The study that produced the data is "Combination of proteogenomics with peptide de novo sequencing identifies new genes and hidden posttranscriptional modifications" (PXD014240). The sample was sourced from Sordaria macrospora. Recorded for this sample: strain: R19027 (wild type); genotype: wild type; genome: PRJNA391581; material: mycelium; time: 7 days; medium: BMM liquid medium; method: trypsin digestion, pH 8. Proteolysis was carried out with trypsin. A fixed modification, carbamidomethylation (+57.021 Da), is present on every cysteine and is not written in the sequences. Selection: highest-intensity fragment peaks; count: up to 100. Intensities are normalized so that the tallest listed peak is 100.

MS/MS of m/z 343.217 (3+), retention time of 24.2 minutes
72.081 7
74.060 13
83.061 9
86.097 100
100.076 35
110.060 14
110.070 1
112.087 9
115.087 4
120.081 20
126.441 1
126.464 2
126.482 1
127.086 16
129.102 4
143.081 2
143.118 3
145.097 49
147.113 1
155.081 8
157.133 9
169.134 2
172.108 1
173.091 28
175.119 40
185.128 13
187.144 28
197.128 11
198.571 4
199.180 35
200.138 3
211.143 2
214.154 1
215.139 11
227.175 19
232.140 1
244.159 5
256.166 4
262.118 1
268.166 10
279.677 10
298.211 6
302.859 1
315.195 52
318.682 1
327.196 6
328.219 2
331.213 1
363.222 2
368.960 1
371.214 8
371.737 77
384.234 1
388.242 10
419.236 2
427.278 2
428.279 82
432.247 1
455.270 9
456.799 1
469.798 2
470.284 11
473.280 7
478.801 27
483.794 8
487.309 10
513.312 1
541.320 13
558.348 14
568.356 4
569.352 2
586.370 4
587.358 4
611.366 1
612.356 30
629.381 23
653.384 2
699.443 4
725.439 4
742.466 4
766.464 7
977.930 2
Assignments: 175.119 y(1); 388.242 y(3); 487.309 y(4); 244.159 y(4)^2; 558.348 y(5); 279.677 y(5)^2; 629.381 y(6); 315.195 y(6)^2; 742.466 y(7); 371.737 y(7)^2; 428.279 y(8)^2; 478.801 y(9)^2; 173.091 b(2); 371.214 y(3)-17; 470.284 y(4)-17; 541.320 y(5)-17; 612.356 y(6)-17; 725.439 y(7)-17; 363.222 y(7)-17^2; 469.798 y(9)-18^2; 155.081 b(2)-18; 268.166 b(3)-18; 145.097 a(2); 115.087 int(AA-28); 143.081 int(AA); 157.133 int(LA-28); 185.128 int(LA); 187.144 int(TL-28); 197.128 int(TL-18); 199.180 int(LL-28); 215.139 int(TL); 227.175 int(LL); 256.166 int(LAA); 298.211 int(LLA); 384.234 int(AVGR); 72.081 Imm-V; 74.060 Imm-T; 86.097 Imm-L/I; 112.087 Imm-R-17
Peptide candidates: {"ATLLAAVGRR": 0.99}
Mods: none; Cleavages seen: 8 of 9; Measured neutral mass: 1026.629 Da; Stretches of unproven order: G8-R9